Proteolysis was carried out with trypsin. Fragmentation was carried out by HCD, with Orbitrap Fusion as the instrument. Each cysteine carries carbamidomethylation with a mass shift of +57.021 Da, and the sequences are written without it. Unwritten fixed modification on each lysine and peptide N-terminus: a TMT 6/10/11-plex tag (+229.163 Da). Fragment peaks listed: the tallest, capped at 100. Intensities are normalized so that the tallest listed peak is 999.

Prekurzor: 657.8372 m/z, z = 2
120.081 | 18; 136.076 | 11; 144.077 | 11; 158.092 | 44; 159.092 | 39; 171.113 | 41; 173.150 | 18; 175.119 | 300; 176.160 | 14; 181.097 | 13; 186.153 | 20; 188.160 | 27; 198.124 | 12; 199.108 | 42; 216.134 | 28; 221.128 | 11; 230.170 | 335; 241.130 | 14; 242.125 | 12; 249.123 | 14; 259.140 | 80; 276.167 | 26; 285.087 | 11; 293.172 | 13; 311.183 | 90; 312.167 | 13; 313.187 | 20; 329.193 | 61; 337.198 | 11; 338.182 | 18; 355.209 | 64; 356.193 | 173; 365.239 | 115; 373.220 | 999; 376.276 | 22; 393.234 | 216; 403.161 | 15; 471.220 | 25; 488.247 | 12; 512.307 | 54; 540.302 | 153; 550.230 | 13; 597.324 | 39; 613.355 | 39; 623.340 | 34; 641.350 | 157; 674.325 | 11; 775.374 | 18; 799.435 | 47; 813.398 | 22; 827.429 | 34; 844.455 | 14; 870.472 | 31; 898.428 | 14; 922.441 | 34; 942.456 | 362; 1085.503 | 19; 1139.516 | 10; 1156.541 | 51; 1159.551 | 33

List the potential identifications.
{"YFTWDPTR": "99%"}

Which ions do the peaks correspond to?
373.220: y3 | 942.456: b5 | 230.170: cleaved tag | 175.119: y1 | 393.234: b1 | 356.193: y3-NH3 | 641.350: b3 | 540.302: b2 | 365.239: a1 | 259.140: y2-NH3 | 355.209: y3-H2O | 512.307: a2 | 799.435: a4 | 158.092: y1-NH3 | 199.108: int PT | 171.113: int PT-CO | 613.355: a3 | 159.092: immonium W | 827.429: b4 | 623.340: b3-H2O | 922.441: y7 | 276.167: y2 | 471.220: y4-NH3 | 775.374: y6 | 120.081: immonium F | 403.161: int TWD | 249.123: int FT | 181.097: int PT-H2O | 550.230: int FTWD | 488.247: y4 | 221.128: int FT-CO | 674.325: y5 | 136.076: immonium Y